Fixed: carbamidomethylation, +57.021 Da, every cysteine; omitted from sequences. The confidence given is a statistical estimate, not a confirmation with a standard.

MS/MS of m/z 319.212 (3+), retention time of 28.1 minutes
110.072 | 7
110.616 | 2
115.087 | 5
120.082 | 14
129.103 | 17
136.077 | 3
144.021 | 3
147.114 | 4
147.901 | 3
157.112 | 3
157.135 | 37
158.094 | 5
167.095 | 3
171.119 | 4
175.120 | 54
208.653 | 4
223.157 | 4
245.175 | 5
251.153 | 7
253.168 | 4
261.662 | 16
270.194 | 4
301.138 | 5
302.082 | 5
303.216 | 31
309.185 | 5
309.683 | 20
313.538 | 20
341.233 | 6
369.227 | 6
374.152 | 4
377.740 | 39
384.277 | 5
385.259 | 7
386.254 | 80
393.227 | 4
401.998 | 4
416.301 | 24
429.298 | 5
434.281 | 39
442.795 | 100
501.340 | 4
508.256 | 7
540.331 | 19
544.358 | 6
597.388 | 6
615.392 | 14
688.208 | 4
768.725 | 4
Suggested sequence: AIRAQLKR, high, 99%
Cleavages seen: 7 of 7
Source protein: NADH dehydrogenase [ubiquinone] 1 beta subcomplex subunit 4 (NDUFB4, O95168)
Order not fixed by the main ion series: none
Annotated peaks:
175.120	y_1
303.216	y_2
416.301	y_3
208.653	y_3^2
544.358	y_4
615.392	y_5
386.254	y_6^2
442.795	y_7^2
341.233	b_3
171.119	b_3^2
540.331	b_5
158.094	y_1-NH3
377.740	y_6-NH3^2
434.281	y_7-NH3^2
261.662	b_5-H2O^2
157.135	a_2
313.538	parent-NH3^3
270.194	IR internal

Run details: Sample source (organism): Homo sapiens. Precursor fragmentation: HCD.